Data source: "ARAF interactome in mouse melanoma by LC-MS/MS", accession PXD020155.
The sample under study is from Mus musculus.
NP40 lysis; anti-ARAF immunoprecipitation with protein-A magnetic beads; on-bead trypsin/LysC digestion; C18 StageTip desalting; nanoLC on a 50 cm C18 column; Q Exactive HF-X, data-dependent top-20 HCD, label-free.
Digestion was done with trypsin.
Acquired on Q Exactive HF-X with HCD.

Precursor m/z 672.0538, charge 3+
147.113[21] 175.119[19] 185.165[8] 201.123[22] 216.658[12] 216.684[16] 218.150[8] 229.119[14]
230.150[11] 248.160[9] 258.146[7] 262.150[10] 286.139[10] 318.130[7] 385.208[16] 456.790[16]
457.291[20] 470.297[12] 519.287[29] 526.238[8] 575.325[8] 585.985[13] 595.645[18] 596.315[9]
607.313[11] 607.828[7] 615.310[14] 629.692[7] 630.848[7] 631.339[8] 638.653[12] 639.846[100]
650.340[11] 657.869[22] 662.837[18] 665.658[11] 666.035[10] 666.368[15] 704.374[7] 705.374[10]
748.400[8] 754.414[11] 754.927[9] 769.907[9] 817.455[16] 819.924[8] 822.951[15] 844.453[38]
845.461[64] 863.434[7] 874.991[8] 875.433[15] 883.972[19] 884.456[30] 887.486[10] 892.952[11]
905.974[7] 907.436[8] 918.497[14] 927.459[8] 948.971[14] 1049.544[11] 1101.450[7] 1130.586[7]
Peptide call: KIQHSNIVTLREVFTTK, probability 0.90
Mods: none | Molecular formula: C90H152N26O26 | Calculated monoisotopic mass: 2013.1371 Da | Organism: Mus musculus | Measured neutral mass: 2013.140 Da | Residues whose order the peaks leave open: K1-Q3, S5-T15
Peak annotations: 147.113 [y1], 248.160 [y2], 754.414 [y13++], 822.951 [y14++], 230.150 [y2-H2O], 874.991 [b15-H2O++], 666.368 [precursor-NH3+++]
Apparently also in the isolation window: EARYIAITMM(ox)K [z=2] - 526.238 [y4], 704.374 [b6], 817.455 [b7], 1049.544 [b9]